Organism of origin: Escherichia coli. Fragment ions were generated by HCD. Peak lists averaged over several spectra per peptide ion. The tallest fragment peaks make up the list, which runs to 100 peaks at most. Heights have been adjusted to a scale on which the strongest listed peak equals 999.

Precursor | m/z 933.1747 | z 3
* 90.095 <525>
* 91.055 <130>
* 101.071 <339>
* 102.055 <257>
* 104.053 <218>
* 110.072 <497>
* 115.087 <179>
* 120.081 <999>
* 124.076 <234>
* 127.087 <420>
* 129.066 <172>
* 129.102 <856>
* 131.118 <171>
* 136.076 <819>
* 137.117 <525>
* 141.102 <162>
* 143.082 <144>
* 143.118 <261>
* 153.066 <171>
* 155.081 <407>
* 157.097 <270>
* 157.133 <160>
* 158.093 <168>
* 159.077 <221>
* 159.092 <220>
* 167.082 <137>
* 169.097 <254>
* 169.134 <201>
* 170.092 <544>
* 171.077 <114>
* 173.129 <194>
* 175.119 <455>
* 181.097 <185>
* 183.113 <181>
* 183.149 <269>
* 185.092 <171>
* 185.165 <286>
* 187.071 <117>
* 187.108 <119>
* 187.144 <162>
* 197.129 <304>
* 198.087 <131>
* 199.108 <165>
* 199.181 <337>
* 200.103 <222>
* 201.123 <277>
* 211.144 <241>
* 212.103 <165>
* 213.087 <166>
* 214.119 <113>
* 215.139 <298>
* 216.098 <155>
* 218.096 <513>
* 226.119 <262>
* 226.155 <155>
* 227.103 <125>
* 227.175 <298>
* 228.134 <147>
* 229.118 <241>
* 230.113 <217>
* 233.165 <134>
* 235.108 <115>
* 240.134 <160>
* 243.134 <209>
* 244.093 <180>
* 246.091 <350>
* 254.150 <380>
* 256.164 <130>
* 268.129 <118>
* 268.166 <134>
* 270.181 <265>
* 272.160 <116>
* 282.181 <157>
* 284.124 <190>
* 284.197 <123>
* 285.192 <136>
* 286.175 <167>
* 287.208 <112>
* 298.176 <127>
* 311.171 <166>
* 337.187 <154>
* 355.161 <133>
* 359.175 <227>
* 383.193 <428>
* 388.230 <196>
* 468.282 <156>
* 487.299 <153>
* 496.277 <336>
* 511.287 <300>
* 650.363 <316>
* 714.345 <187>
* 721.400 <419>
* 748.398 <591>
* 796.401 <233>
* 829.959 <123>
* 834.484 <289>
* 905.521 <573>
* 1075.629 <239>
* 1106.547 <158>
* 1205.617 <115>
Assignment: GVLK[Carboxy]PGVELVEPTSGNTGIALAYVAAAR - 90%
Backbone bonds with an ion: 10 of 27
Protein: Cysteine synthase A (cysK, P0ABK5)
Location: 57-84
Species: Escherichia coli
Peaks accounted for:
  175.119 y1
  388.230 y4
  487.299 y5
  650.363 y6
  721.400 y7
  834.484 y8
  905.521 y9
  1075.629 y11
  157.097 b2
  270.181 b3
  158.093 y1-NH3
  129.102 a2
  214.119 int AAA
  254.150 int PGV
  256.164 int ALA
  272.160 int TGI
  383.193 int PGVE
  496.277 int PGVEL
  102.055 imm E
  136.076 imm Y